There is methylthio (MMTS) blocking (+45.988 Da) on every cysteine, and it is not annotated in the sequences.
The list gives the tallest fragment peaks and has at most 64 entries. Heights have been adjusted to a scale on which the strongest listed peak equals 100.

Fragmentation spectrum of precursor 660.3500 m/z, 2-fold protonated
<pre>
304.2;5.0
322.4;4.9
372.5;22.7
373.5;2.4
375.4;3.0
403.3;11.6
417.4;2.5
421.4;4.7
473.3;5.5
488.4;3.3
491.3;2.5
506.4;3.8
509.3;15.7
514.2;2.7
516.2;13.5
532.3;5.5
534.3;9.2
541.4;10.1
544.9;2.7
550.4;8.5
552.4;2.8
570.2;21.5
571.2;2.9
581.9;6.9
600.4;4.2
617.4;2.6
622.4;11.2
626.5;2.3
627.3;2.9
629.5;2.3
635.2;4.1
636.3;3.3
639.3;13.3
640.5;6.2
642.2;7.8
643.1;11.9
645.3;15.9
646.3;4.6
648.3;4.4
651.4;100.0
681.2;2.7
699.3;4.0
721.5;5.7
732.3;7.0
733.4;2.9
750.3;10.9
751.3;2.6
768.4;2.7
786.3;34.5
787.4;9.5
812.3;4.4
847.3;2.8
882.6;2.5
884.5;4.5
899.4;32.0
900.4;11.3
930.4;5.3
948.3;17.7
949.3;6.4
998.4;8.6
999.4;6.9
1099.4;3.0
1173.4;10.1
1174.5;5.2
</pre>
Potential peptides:
- GYTVLESPTPQK | 90%
Modified residues: none
Elemental formula: C59H94N14O20
Error: +6.5 ppm
Neutral mass: 1318.685 Da
Order taken from the database: G1-Y2, E6-S7, P10-Q11
Ion assignments: 473.3 [y4], 570.2 [y5], 786.3 [y7], 899.4 [y8], 998.4 [y9], 550.4 [y10²⁺], 534.3 [b5], 750.3 [b7], 847.3 [b8], 948.3 [b9], 1173.4 [b11], 639.3 [y6-H2O], 541.4 [y10-H2O²⁺], 304.2 [b3-H2O], 516.2 [b5-H2O], 645.3 [b6-H2O], 732.3 [b7-H2O], 930.4 [b9-H2O], 635.2 [a6], 651.4 [precursor-H2O²⁺], 571.2 [y5 isotope], 646.3 [b6-H2O isotope], 733.4 [b7-H2O isotope], 751.3 [b7 isotope], 787.4 [y7 isotope], 900.4 [y8 isotope], 949.3 [b9 isotope], 999.4 [y9 isotope], 1174.5 [b11 isotope]

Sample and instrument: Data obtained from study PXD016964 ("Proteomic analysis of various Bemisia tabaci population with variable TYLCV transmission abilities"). The sample analysed here came from Bemisia tabaci. Recorded for this sample: material: whole adult insects; medium: cotton seedlings. The protease used was trypsin. The spectra were recorded on LTQ Orbitrap Velos. Fragment m/z values are accurate only to about 0.5.